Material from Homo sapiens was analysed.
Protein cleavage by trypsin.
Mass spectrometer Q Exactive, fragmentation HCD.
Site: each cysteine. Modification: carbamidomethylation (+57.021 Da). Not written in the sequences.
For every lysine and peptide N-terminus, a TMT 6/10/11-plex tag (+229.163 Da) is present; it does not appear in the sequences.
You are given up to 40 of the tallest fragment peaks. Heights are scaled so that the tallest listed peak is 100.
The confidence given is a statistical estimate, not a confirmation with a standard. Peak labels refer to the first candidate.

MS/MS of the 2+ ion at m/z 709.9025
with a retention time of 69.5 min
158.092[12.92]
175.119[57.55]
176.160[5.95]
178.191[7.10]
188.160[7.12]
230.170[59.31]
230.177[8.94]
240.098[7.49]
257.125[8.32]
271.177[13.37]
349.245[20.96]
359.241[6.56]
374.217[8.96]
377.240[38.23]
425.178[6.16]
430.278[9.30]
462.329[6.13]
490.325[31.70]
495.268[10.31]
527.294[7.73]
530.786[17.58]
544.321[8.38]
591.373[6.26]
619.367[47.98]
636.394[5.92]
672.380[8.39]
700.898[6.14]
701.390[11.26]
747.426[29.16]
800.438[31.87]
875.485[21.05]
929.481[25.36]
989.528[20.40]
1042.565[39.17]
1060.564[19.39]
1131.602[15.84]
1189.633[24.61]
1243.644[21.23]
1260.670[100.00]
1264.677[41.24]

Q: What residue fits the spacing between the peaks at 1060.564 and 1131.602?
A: It works out to 71.038, which fits alanine (A) (residue mass 71.037).

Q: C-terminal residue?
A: Arginine [R].

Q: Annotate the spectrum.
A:
ion	m/z
y(1)-17	158.092
y(1)	175.119
whole tag	230.170
internal QQ	257.125
y(2)-17	271.177
a(1)	349.245
y(3)	359.241
b(1)	377.240
y(4)	430.278
a(2)	462.329
b(2)	490.325
y(5)-17	527.294
y(5)	544.321
a(3)	591.373
b(3)	619.367
y(6)	672.380
precursor-18(2+)	700.898
precursor-17(2+)	701.390
b(4)	747.426
y(7)	800.438
b(5)	875.485
y(8)	929.481
b(6)	989.528
y(9)	1042.565
b(7)	1060.564
b(8)	1131.602

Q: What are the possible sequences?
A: FLEQQNAALR
Assignment confidence: 99%

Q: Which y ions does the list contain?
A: y1, y3, y4, y5, y6, y7, y8 and y9.

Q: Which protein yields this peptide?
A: Peripherin (PRPH, P41219), residues 117 to 126.

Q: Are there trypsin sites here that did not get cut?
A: No, none.